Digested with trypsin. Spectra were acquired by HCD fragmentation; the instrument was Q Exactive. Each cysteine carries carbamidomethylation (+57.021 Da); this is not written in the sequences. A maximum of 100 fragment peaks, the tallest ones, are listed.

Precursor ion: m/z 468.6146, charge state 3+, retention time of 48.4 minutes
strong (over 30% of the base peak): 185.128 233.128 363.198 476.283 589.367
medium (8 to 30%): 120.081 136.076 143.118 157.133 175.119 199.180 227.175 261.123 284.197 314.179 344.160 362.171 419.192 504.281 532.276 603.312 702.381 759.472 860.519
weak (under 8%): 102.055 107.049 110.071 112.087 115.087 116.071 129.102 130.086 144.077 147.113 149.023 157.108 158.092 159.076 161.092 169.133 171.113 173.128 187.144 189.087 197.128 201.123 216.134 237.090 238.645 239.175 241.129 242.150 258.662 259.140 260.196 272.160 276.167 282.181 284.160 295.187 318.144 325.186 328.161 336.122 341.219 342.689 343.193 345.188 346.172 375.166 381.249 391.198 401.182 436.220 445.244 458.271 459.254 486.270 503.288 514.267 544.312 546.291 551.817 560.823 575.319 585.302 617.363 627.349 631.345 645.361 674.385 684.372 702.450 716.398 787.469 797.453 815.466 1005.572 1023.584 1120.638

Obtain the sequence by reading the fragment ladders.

Precursor at m/z 468.6146 and 3+, hence neutral mass 1402.822 Da.

y fragments, read from the C-terminus, starting with one water and one proton (19.018):
y1 175.119: +156.101 = R
y2 276.167: +101.048 = T
y3 363.198: +87.031 = S
y4 476.283: +113.085 = L/I
y5 589.367: +113.084 = L/I
y6 702.450: +113.083 = L/I
y7 759.472: +57.022 = G
y8 860.519: +101.047 = T
y9 1023.584: +163.065 = Y
y10 1120.638: +97.054 = P
Gap between the last y ion and the whole peptide (MH+): 283.19 = a gap, left open

b series, N-terminal residue first, counted from a proton (1.007):
b2 185.128: +184.121 = maybe A + L/I; order not shown
b3 284.197: +99.069 = V
b4 381.249: +97.052 = P
b5 544.312: +163.063 = Y
b6 645.361: +101.049 = T
b7 702.381: +57.020 = G
b8 815.466: +113.085 = L/I

Combined: <gap 184.121>VPYTGLLLSTR. These steps give only the mass of each gap. I and L are not distinguished.

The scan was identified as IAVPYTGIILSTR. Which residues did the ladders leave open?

184.121 = IA (calculated 184.121)
The whole peptide comes to 1402.818 Da, against 1402.822 measured.

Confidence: 0.99
Assigned peaks:
ion	m/z
Imm-R-NH3	112.087
Imm-Y	136.076
int. AV-CO	143.118
y1-H2O	157.108
a2	157.133
y1-NH3	158.092
int. TG	159.076
int. ST-CO	161.092
int. VP-CO	169.133
int. AV	171.113
int. LS-CO	173.128
y1	175.119
b2	185.128
int. ST	189.087
int. VP	197.128
int. II-CO	199.180
int. LS	201.123
int. II	227.175
int. PY-CO	233.128
y4++	238.645
y2-NH3	259.140
int. PY	261.123
int. TGI	272.160
y2	276.167
b3	284.197
y5++	295.187
int. PYT-H2O	344.160
y3-H2O	345.188
y3-NH3	346.172
int. PYT	362.171
y3	363.198
b4	381.249
int. PYTG	419.192
y4-H2O	458.271
y4-NH3	459.254
y4	476.283
y9-H2O++	503.288
int. PYTGI	532.276
b5	544.312
y10-H2O++	551.817
y10++	560.823
y5	589.367
a6	617.363
b6-H2O	627.349
b6	645.361
a7	674.385
b7-H2O	684.372
b7	702.381
y6	702.450
y7	759.472
a8	787.469
b8-H2O	797.453
b8	815.466
y8	860.519
y9-H2O	1005.572
y9	1023.584
y10	1120.638